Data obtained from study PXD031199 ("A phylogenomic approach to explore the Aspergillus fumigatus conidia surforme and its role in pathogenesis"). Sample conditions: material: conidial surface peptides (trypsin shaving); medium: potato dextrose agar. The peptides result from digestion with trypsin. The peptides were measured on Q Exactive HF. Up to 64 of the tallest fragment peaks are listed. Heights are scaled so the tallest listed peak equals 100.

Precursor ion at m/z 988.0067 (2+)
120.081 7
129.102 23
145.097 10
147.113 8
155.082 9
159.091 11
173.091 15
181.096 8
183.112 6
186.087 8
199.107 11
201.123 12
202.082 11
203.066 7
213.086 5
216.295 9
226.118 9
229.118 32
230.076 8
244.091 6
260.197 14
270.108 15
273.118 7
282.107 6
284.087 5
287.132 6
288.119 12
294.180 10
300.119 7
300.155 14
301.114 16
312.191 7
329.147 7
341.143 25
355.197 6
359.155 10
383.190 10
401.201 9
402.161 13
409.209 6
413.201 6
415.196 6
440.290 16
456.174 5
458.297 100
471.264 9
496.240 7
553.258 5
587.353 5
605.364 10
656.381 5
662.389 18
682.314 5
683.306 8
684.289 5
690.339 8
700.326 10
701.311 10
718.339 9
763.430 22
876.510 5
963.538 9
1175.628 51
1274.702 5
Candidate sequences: {"IDATANDVPDSITGFPTIK": "99%"}
Modified residues: none
Matched intensity: 79%
Bonds covered: 13 of 18
Neutral mass: 1973.999 Da
Peak annotations: y1+ 147.113; y2+ 260.197; y4+ 458.297; y5+ 605.364; y6+ 662.389; y7+ 763.430; y8+ 876.510; y9+ 963.538; y11+ 1175.628; y12+ 1274.702; b2+ 229.118; b3+ 300.155; b4+ 401.201; b7+ 701.311; y1-H2O+ 129.102; y4-H2O+ 440.290; y5-H2O+ 587.353; b4-H2O+ 383.190; b7-H2O+ 683.306; b7-NH3+ 684.289; a2+ 201.123; int. AT-CO 145.097; int. AT-H2O 155.082; int. AT 173.091; int. PT-H2O 181.096; int. AN 186.087; int. PT 199.107; int. ND-CO 202.082; int. DS 203.066; int. PD 213.086; int. ND 230.076; int. DAT-H2O 270.108; int. PDS-H2O 282.107; int. TAN 287.132; int. DAT 288.119; int. PTI-H2O 294.180; int. PDS 300.119; int. AND 301.114; int. PTI 312.191; int. NDV 329.147; int. DATA 359.155; int. TAND 402.161; int. PDSI 413.201; imm(F) 120.081